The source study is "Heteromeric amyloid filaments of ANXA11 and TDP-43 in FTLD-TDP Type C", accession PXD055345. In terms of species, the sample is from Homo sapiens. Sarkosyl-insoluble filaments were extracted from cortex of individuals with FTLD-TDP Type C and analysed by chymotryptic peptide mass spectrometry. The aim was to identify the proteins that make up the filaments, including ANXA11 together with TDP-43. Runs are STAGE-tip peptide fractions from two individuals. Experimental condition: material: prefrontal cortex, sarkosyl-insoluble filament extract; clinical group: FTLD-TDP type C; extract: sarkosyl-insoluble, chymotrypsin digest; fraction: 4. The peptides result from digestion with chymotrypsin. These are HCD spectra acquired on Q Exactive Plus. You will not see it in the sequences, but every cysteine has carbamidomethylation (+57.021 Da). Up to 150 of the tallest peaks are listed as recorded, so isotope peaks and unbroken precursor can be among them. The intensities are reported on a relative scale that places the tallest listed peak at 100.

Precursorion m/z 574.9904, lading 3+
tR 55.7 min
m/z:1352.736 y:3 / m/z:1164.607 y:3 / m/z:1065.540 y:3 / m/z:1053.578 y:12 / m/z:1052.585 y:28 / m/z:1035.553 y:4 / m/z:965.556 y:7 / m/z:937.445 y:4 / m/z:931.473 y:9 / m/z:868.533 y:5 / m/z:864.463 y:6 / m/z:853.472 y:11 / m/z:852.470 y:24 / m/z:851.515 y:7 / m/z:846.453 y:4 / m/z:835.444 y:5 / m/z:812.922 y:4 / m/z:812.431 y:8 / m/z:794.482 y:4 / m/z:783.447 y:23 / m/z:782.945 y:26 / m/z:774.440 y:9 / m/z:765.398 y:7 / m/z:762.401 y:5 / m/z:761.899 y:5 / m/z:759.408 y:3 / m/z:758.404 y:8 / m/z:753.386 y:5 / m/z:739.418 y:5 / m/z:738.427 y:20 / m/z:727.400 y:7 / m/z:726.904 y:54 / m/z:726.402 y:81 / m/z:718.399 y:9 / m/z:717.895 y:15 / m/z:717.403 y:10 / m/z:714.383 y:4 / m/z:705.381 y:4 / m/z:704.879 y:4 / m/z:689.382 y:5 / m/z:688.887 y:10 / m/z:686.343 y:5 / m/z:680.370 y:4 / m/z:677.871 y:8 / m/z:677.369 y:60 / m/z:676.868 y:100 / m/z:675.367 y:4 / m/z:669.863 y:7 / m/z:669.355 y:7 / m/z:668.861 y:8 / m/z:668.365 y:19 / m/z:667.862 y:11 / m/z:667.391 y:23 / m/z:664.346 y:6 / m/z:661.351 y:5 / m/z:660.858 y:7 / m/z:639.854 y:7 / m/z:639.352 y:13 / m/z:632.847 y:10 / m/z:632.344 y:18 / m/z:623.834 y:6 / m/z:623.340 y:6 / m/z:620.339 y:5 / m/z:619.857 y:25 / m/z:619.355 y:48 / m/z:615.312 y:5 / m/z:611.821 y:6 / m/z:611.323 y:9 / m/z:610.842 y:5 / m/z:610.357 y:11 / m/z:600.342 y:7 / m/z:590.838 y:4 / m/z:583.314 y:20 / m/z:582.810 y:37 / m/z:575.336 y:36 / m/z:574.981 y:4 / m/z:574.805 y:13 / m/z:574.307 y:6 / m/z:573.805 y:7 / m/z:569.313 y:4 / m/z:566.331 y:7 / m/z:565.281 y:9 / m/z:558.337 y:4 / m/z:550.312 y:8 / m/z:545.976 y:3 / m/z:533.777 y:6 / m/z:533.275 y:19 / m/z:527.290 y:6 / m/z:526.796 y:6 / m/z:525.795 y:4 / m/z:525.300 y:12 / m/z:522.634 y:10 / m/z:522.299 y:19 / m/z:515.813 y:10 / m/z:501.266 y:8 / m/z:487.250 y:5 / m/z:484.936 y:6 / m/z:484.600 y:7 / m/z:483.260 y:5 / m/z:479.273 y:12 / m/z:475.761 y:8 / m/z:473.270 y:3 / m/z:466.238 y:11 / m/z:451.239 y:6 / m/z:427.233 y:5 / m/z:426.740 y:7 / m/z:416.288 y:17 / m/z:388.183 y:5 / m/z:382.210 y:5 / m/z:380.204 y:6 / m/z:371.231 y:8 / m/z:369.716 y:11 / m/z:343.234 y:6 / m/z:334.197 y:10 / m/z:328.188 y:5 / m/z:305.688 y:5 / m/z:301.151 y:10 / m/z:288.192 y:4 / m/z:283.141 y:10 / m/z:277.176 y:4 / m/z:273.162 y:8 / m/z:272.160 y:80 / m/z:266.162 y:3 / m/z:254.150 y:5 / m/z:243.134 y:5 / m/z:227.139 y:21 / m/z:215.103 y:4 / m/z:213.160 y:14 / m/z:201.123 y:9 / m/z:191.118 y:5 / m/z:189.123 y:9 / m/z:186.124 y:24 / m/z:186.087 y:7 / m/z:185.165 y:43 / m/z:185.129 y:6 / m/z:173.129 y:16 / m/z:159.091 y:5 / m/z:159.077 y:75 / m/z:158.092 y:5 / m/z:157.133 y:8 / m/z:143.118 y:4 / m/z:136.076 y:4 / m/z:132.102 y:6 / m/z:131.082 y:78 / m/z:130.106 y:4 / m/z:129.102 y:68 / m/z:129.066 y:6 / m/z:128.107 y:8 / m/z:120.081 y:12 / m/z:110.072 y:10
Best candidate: SALVDGKSINAGGHKVGL
Confidence in the match: highly likely, 90%
Modified residues: none | Chemical formula: C74H127N23O24 | Calculated monoisotopic mass: 1721.9424 Da | Precursor error: +4.0 ppm | Cleavages seen: 17 of 17 | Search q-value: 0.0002 | From protein: Non-selective voltage-gated ion channel VDAC2 (VDAC2, P45880) | Location: 271-288 | Observed mass: 1721.949 Da | Order not shown by the fragments: none
Assigned peaks:
132.102	y1
189.123	y2
288.192	y3
416.288	y4
277.176	y5++
305.688	y6++
667.391	y7
334.197	y7++
738.427	y8
369.716	y8++
852.470	y9
426.740	y9++
965.556	y10
1052.585	y11
526.796	y11++
590.838	y12++
619.355	y13++
1352.736	y14
676.868	y14++
726.402	y15++
484.600	y15+++
782.945	y16++
522.299	y16+++
545.976	y17+++
159.077	b2
272.160	b3
371.231	b4
758.404	b8
835.444	y9-NH3
1035.553	y11-NH3
610.842	y13-NH3++
667.862	y14-H2O++
717.403	y15-H2O++
717.895	y15-NH3++
254.150	b3-H2O
131.082	a2
343.234	a4
569.313	p-NH3+++
129.066	int(AG)
157.133	int(AL-CO)
158.092	int(NA-CO)
173.129	int(SI-CO)
185.129	int(AL)
185.165	int(LV-CO)
186.087	int(NA)
186.124	int(GK)
201.123	int(SI)
213.160	int(LV)
215.103	int(VD)
266.162	int(HK)
301.151	int(DGK)
328.188	int(LVD)
380.204	int(GGHK)
388.183	int(DGKS)
110.072	imm(H)
273.162	b3 isotope
484.936	y15+++ isotope
522.634	y16+++ isotope
619.857	y13++ isotope
677.369	y14++ isotope
677.871	y14++ 2nd isotope
718.399	y15-NH3++ isotope
726.904	y15++ isotope
727.400	y15++ 2nd isotope
759.408	b8 isotope
783.447	y16++ isotope
853.472	y9 isotope